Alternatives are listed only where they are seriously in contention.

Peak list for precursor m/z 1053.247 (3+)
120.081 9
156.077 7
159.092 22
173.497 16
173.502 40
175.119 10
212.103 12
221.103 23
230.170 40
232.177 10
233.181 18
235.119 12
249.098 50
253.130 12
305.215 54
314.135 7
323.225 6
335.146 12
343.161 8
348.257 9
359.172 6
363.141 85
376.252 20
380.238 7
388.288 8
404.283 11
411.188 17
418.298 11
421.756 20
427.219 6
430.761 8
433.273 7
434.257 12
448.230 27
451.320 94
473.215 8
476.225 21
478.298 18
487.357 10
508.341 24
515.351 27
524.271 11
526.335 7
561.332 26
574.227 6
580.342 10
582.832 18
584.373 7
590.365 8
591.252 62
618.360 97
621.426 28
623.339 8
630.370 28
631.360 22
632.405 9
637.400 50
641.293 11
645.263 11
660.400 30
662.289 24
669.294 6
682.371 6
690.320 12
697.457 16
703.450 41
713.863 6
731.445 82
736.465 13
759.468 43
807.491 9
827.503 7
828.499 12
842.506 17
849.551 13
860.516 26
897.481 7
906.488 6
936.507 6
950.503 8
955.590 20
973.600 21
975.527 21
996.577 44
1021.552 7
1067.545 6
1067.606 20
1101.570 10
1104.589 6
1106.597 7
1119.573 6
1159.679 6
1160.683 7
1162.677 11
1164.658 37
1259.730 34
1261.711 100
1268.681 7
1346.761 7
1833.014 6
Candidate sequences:
#1 (tmtpro)-AGQVVTIWASGAGATHSPPTDLVWK(tmtpro): 99%
Mods: a TMTpro tag on the N-terminus and a TMTpro tag on K25; Molecular formula: C132[13C]14H227N33[15N]4O40; Calculated monoisotopic mass: 3156.7217 Da; Measured neutral mass: 3156.719 Da
Fragment matches: 159.092 is imm(W) | 305.215 is whole tag | 314.135 is internal PTD | 348.257 is a1+ | 376.252 is b1+ | 411.188 is internal PPTD | 427.219 is internal PTDL | 433.273 is b2+ | 451.320 is y1+ | 524.271 is internal PPTDL | 561.332 is b3+ | 623.339 is internal PPTDLV | 630.370 is y8++ | 632.405 is a4+ | 637.400 is y2+ | 660.400 is b4+ | 736.465 is y3+ | 759.468 is b5+ | 842.506 is b6-H2O+ | 849.551 is y4+ | 860.516 is b6+ | 897.481 is b16-H2O++ | 906.488 is b16++ | 955.590 is b7-H2O+ | 973.600 is b7+ | 1159.679 is b8+ | 1160.683 is b8+ 13C | 1162.677 is y7+ | 1259.730 is y8+ | 1346.761 is y9+

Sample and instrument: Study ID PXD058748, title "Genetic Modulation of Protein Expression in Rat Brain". The analysed material came from Rattus norvegicus. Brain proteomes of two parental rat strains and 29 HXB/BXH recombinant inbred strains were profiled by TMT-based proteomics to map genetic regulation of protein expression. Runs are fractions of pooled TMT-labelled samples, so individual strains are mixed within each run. Conditions of this sample: material: whole brain. Protease used: trypsin. Mass spectrometer Orbitrap Fusion, fragmentation HCD.